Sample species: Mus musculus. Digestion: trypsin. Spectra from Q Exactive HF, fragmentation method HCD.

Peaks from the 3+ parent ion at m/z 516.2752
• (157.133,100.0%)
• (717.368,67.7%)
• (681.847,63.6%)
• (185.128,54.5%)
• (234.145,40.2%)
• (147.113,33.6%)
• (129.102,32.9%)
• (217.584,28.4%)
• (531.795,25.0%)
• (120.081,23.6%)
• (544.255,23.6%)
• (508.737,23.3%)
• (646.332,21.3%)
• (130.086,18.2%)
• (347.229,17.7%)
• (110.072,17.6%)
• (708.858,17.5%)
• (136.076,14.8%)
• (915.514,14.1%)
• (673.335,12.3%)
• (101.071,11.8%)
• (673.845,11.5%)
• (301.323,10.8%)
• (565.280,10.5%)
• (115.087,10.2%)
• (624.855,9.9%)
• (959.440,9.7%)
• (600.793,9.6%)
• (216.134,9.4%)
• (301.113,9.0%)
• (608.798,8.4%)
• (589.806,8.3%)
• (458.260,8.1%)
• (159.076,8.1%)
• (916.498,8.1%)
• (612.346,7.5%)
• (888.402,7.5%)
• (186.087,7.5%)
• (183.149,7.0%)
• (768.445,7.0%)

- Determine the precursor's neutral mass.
  Using (m/z − 1.00728) × 3, the mass is 1545.804 Da.

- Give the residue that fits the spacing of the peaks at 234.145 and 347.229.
  They sit 113.084 apart, and that matches leucine or isoleucine (L/I) (residue mass 113.084).

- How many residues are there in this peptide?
  13 residues.

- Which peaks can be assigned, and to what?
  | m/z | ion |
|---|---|
| 147.113 | y1 +K |
| 234.145 | y2 +S |
| 347.229 | y3 +L |
| 612.346 | y5 +HQ |
| 768.445 | y6 +R |
| 915.514 | y7 +F |
| 458.260 | y7^2 |
| 531.795 | y8^2 +F |
| 646.332 | y10^2 +ND |
| 681.847 | y11^2 +A |
| 717.368 | y12^2 +A |
| 185.128 | b2 +LA |
| 600.793 | b10^2 |
| 129.102 | y1-H2O |
| 130.086 | y1-NH3 |
| 216.134 | y2-H2O |
| 673.335 | y11-NH3^2 |
| 708.858 | y12-NH3^2 |
| 157.133 | a2 |
| 186.087 | int. AN |
| 301.113 | int. AND |
| 101.071 | imm. Q |
| 110.072 | imm. H |
| 120.081 | imm. F |

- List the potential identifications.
  LAANDFFRHQLSK (confident, 99%)

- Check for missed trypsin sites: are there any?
  It contains 1, located after R8.